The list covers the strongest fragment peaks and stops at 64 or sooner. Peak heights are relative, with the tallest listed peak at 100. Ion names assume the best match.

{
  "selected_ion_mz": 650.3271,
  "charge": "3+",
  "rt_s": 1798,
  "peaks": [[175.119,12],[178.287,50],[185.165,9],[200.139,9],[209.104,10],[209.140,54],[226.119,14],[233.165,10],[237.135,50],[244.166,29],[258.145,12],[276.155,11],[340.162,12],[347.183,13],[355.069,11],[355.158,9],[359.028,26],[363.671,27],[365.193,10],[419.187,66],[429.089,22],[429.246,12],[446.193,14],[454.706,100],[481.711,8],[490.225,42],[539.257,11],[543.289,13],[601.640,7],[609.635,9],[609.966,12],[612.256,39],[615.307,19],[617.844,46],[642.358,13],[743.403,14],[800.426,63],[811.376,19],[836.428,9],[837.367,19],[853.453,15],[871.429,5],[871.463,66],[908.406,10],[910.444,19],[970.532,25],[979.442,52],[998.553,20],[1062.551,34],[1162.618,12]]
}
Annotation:
* 209.104 = b(2)
* 226.119 = internal PQ
* 244.166 = y(2)
* 258.145 = internal GTV
* 355.158 = b(7)++
* 419.187 = b(8)++
* 429.246 = y(4)
* 446.193 = b(9)-NH3++
* 454.706 = b(9)++
* 481.711 = b(10)-NH3++
* 490.225 = b(10)++
* 543.289 = y(5)
* 612.256 = b(6)
* 642.358 = y(6)
* 743.403 = y(7)
* 800.426 = y(8)
* 837.367 = b(8)
* 853.453 = y(9)-H2O
* 871.463 = y(9)
* 908.406 = b(9)
* 970.532 = y(10)
* 979.442 = b(10)
Peptide call: HAQMSGPQAAVAGTVNGQPK (99%)
Error: +0.5 ppm
Explained intensity: 54%
Backbone bonds with an ion: 13 of 19
Protein's organism: Escherichia coli

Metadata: Source species: Escherichia coli. Sample details: run type: fraction series; strain: K12; material: affinity pull-down eluate from cell lysate; genotype: SPA-tagged nusG; treatment: anti-FLAG pull-down, bait NusG; extract: sulfo-SDA crosslinked tryptic peptides, peptide size exclusion fraction; fraction: SEC fraction 10. Digestion of the proteins employed trypsin. The spectra were recorded on Orbitrap Fusion Lumos.